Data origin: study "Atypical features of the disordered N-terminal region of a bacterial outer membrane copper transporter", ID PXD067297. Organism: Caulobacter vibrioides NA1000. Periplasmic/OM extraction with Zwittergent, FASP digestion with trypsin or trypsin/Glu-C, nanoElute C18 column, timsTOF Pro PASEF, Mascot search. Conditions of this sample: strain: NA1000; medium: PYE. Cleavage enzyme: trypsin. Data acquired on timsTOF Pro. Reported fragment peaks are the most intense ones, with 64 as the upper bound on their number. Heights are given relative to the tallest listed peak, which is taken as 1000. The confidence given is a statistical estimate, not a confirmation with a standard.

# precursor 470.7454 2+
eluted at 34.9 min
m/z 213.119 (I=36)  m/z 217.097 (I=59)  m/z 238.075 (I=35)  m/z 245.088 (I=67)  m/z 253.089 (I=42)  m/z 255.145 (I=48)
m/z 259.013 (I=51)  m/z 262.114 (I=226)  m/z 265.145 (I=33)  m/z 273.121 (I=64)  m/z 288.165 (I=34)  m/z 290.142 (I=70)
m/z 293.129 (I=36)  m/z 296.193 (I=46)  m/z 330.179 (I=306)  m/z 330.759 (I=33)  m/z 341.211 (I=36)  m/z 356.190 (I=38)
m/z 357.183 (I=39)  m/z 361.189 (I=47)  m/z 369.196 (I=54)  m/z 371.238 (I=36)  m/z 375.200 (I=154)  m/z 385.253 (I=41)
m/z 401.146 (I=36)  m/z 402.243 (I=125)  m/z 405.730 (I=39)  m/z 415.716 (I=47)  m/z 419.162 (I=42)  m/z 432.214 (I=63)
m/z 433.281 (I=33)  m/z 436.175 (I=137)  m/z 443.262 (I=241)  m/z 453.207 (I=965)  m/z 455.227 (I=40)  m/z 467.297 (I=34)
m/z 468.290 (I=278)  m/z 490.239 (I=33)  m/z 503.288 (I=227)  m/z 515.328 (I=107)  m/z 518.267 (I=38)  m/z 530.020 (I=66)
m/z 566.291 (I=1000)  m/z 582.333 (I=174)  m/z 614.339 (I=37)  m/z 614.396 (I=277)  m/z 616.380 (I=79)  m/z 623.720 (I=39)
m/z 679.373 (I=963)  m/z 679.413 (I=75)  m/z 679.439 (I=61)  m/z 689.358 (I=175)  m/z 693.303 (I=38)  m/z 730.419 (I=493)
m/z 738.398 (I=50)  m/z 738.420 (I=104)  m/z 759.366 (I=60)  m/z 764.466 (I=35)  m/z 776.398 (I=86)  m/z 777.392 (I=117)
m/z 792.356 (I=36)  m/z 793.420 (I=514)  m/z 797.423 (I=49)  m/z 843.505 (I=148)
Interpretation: FNLLYDR (secure)
Modified residues: none
Elemental formula: C44H65N11O12
Error: -5.5 ppm
Backbone bonds with an ion: 5 of 6
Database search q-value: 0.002
Protein: Oxygen-dependent coproporphyrinogen-III oxidase (hemF, B8GZX1)
Residues: 258-264
Species: Caulobacter vibrioides
Peptide ends: one end was not made by the enzyme
Peak assignments:
b2-NH3	245.088
b2	262.114
y2-NH3	273.121
y2	290.142
b3	375.200
y3-NH3	436.175
y3	453.207
y4	566.291
y5	679.373
y6-NH3	776.398
y6	793.420